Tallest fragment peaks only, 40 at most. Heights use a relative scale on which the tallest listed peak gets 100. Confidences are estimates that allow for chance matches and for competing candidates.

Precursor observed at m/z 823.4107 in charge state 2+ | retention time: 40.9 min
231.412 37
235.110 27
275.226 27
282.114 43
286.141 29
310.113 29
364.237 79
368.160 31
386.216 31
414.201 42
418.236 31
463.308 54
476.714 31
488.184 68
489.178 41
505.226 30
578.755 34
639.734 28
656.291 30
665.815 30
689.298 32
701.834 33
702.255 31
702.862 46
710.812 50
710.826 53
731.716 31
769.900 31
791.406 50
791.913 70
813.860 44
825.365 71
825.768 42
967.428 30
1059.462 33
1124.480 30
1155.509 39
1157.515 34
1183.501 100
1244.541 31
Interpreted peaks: 967.43 is y8, 1183.50 is y10 +SE, 364.24 is b3 +LLH, 463.31 is b4 +V, 791.41 is p-CH4SO^2, 791.91 is p-CH4SO^2 iso1
Likeliest peptide: LLHVSEC(+71.04)M(+15.99)GTVDVR - toss-up
Observed mass: 1644.807 Da

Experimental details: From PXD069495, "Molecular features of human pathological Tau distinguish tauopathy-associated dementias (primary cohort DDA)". The sample comes from Homo sapiens. Experimental condition: material: cerebral cortex; clinical group: chronic traumatic encephalopathy; extract: sarkosyl-insoluble fraction. The protein sample was treated with trypsin for digestion. Recorded on timsTOF Pro.